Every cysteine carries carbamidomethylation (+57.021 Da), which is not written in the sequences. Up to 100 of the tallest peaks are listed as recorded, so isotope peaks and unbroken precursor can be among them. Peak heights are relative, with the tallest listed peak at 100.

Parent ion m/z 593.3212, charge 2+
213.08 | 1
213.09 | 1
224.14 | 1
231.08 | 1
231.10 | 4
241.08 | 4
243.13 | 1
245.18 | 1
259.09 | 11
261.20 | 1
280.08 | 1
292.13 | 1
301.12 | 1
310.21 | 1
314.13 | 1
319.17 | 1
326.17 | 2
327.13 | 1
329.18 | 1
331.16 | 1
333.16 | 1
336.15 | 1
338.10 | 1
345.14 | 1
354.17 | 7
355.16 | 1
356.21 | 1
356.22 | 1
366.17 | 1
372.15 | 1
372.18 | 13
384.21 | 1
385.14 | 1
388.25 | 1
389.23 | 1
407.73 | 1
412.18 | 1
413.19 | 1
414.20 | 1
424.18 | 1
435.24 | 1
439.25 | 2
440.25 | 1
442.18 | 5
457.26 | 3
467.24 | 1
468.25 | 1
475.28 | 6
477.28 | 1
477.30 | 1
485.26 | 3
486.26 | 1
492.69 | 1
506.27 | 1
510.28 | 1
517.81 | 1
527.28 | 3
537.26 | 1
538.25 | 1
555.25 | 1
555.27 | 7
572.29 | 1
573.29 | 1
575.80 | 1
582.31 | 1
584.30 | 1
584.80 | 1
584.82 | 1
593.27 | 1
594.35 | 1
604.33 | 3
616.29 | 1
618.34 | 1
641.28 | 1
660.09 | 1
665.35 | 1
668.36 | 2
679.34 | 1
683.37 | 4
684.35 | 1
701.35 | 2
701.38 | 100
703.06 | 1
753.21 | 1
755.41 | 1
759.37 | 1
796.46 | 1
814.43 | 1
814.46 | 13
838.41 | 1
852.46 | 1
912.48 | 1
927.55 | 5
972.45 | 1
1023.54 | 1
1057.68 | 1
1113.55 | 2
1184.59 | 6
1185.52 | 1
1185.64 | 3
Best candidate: EELLPESQLK
Est. probability: 99%
Modifications: none
Chemical formula: C52H88N12O19
Precursor mass error: -0.9 ppm
Matched intensity: 76%
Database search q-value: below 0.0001
From protein: DNA topoisomerase 1 (TOP1, P04786)
Position in protein: 648-657
Species: Saccharomyces cerevisiae
Measured neutral mass: 1184.628 Da
Order not fixed by the main ion series: Q8-K10
Fragment matches:
ion	m/z
y3 +QLK	388.25
y4 +S	475.28
y5 +E	604.33
y6 +P	701.38
y7 +L	814.46
y7²⁺	407.73
y8 +L	927.55
b2 +EE	259.09
b3 +L	372.18
b4 +L	485.26
b5 +P	582.31
y6-H2O	683.37
y6-NH3	684.35
y7-H2O	796.46
b2-H2O	241.08
b3-H2O	354.17
b4-H2O	467.24
a2	231.10
a4	457.26
precursor	1185.64
int. EL	243.13
int. PES	314.13
int. ESQ-H2O	327.13
int. SQL	329.18
int. ESQ	345.14
int. PESQL	555.27
b4 isotope	486.26

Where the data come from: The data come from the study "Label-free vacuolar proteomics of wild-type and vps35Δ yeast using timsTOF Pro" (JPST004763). Biological source: Saccharomyces cerevisiae. Vacuoles were isolated from wild-type and vps35 deletion Saccharomyces cerevisiae grown to stationary phase and analysed by label-free proteomics. The aim was to identify retromer cargoes that accumulate in vacuoles when the retromer subunit Vps35 is missing. Conditions of this sample: strain: BY4741; material: isolated vacuoles; genotype: vps35 deletion; time: stationary phase. The enzyme used for digestion was trypsin. Instrument: timsTOF Pro.